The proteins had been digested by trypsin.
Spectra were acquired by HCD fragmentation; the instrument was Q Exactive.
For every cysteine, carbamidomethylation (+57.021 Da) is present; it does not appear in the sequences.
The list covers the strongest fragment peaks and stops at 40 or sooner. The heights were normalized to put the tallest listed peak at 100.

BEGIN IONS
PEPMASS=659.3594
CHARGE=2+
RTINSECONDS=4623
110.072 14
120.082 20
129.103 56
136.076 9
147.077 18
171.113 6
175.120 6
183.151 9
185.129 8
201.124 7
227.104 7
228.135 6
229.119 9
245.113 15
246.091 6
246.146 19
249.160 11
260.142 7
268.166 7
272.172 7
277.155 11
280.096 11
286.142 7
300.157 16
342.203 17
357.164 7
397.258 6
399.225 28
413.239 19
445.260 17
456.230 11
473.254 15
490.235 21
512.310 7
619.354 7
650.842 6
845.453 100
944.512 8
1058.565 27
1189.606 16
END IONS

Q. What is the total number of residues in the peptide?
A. Length: 11 residues.

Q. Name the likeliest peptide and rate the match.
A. KMNVPESFLPR
Posterior probability: 99%
Other contenders: none in contention

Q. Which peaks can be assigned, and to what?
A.
y(7) 845.453
y(9) 1058.565
Imm-F 120.082
a(4) 445.260
y(10) 1189.606
b(4) 473.254
b(4)-NH3 456.230
y(8) 944.512
b(3)-NH3 357.164
y(2) 272.172
b(2) 260.142
y(5) 619.354
precursor-NH3++ 650.842
y(1) 175.120

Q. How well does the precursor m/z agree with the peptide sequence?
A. theoretical_mz=659.3528; error=+10.0 ppm.

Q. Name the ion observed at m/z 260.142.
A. mz=260.142; ion=b(2); description=the first 2 residues (KM), charge 1+

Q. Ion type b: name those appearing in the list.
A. b2 and b4.